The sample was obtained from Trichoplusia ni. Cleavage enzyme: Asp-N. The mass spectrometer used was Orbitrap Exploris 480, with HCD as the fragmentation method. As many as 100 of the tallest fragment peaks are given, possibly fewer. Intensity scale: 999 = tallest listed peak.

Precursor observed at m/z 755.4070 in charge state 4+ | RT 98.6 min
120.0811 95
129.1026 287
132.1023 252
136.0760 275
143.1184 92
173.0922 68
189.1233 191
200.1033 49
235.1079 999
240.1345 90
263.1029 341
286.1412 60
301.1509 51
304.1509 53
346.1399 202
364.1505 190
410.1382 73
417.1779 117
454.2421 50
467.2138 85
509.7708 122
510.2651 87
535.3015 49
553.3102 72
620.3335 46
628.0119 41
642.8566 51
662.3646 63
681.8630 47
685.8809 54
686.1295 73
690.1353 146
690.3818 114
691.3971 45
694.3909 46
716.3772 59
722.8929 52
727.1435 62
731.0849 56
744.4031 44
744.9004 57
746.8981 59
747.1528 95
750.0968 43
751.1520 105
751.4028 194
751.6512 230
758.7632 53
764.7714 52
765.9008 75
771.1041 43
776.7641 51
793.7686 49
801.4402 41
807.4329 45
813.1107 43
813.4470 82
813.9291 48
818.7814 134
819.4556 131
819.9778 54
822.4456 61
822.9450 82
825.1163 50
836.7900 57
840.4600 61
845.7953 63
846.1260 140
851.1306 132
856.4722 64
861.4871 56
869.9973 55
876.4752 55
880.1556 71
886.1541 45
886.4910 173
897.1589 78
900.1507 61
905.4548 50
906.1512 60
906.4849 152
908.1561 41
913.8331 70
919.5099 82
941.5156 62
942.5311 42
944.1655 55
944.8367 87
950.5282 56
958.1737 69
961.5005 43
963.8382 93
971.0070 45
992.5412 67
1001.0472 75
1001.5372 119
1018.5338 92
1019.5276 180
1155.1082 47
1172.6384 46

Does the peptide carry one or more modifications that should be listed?
Nope.

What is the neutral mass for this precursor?
Result 3017.599 Da; calc: (m/z − 1.00728) × 4.

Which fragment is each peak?
y1 +L at 132.10; y2 +G at 189.12; y7 at 807.43; y9 +PN at 1018.53; y9 2+ at 509.77; y13 2+ at 744.90; y14 2+ +I at 801.44; y21 3+ at 819.46; y24 3+ +TAQ at 919.51; b2 +DF at 263.10; b3 +T at 364.15; b13 2+ at 765.90; b14 2+ +L at 822.45; b15 2+ +K at 886.49; b16 2+ +Q at 950.53; b17 2+ +T at 1001.05; b21 3+ at 818.78; b23 3+ +VY at 906.15; b24 3+ +N at 944.17; y3-NH3 at 286.14; b3-H2O at 346.14; b4-H2O at 417.18; b14-H2O 2+ at 813.45; b14-NH3 2+ at 813.93; b16-H2O 2+ at 941.52; b17-NH3 2+ at 992.54; b20-NH3 2+ at 1155.11; a2 at 235.11; parent-NH3 4+ at 751.15; int(TA) at 173.09; int(AQ) at 200.10; int(TAQ) at 301.15; int(PNNK) at 454.24; int(PNNKV) at 553.31; int(PNNKVY) at 716.38; imm(F) at 120.08; imm(Y) at 136.08; parent-NH3 4+ isotope at 751.40; parent-NH3 4+ 2nd isotope at 751.65; b14 2+ isotope at 822.95; b23 3+ isotope at 906.48

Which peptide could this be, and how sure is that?
DFTAQEKEALQRILKQTPNNKVYNGL (very strong)

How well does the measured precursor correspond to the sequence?
The computed m/z is 755.4056; the error is therefore +1.8 ppm.